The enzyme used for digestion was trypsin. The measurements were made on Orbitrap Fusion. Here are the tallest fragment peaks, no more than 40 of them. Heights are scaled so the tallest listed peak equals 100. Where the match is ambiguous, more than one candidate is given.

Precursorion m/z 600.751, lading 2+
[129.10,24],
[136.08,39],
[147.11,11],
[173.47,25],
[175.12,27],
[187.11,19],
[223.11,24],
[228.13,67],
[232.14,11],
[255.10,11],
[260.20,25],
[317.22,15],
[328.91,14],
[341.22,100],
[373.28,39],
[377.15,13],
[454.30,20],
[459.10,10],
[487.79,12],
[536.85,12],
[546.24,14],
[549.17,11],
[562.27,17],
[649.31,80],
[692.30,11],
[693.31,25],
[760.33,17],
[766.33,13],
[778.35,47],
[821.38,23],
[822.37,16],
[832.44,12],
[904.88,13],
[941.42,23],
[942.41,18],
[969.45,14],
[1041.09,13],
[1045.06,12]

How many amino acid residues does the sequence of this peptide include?
The peptide has 11 residues.

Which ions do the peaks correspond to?
y1 at 175.12, y2 at 232.14, y5 at 562.27, y6 at 649.31, y7 at 778.35, y8 at 941.42, y7-H2O at 760.33, immonium Y at 136.08

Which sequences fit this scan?
GDSYESGC(+57.02)LGR (confidence 99%)

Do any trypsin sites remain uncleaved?
The peptide contains none.

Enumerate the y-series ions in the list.
y1, y2, y5, y6, y7 and y8.

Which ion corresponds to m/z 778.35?
The ion y7 gives the peak at m/z 778.35; it corresponds to the last 7 residues (ESGCLGR), charge 1+.

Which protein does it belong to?
Transmembrane protein 50B (Tmem50b, Q9D1X9), residues 82 to 92.